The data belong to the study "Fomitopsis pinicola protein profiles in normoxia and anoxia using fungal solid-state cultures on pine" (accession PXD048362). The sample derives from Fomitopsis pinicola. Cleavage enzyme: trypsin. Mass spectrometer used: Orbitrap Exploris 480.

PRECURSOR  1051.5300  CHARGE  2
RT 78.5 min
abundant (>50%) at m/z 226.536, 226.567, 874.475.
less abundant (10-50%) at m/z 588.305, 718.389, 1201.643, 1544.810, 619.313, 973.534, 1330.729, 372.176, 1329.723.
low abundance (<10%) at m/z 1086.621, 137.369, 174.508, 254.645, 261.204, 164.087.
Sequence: IEEWSQQDLVGVVAGTGTGR, 90%
Mods: none; Chemical formula: C90H144N26O32; Calculated mass: 2101.0440 Da; Precursor mass error: +0.7 ppm; Backbone bonds with an ion: 9 of 19; Precursor neutral mass: 2101.045 Da
Fragment annotation: 874.475 = y_10 | 718.389 = y_8 | 1201.643 = y_13 | 1544.810 = y_16 | 619.313 = y_7 | 973.534 = y_11 | 1330.729 = y_14 isotope | 372.176 = b_3 | 1329.723 = y_14 | 1086.621 = y_12